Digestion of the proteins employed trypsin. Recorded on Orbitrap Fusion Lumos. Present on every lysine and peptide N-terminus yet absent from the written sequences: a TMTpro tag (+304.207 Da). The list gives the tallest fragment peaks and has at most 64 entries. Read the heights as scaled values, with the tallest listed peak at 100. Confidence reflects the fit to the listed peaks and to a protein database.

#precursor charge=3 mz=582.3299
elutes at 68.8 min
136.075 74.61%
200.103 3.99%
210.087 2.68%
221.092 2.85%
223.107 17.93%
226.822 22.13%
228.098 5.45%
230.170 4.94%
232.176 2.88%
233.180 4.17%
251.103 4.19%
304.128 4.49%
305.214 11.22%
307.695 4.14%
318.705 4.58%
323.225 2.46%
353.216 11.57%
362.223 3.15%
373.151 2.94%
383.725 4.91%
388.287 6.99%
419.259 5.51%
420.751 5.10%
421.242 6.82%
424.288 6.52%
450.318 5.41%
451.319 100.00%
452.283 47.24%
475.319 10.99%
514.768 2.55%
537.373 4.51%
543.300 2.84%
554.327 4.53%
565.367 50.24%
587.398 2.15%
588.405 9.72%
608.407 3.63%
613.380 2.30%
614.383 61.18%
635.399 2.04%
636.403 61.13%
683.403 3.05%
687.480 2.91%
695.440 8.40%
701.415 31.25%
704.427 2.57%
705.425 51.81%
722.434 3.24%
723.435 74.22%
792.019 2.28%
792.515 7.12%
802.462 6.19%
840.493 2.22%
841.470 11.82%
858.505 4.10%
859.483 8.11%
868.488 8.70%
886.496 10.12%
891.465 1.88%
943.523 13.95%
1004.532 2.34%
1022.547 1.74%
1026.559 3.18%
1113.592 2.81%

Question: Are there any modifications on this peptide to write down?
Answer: No modification to report.

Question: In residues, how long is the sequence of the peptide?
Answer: Length: 10 residues.

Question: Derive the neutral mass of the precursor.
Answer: Subtract 1.00728 from the m/z and multiply the result by 3: 1743.968 Da.

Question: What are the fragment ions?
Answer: 451.319 [y1 +K], 614.383 [y2 +Y], 307.695 [y2++], 701.415 [y3 +S], 802.462 [y4 +T], 859.483 [y5 +G], 1022.547 [y6 +Y], 452.283 [b1 +F], 565.367 [b2 +I], 636.403 [b3 +A], 723.435 [b4 +S], 886.496 [b5 +Y], 943.523 [b6 +G], 683.403 [y3-H2O], 841.470 [y5-H2O], 421.242 [y5-H2O++], 1004.532 [y6-H2O], 705.425 [b4-H2O], 868.488 [b5-H2O], 1026.559 [b7-H2O], 1113.592 [b8-H2O], 424.288 [a1], 537.373 [a2], 608.407 [a3], 695.440 [a4], 858.505 [a5], 221.092 [internal YG], 223.107 [internal SY-CO], 251.103 [internal SY], 136.075 [imm Y], 305.214 [whole tag]

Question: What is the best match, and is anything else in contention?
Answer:
1. FIASYGTSYK [almost certain]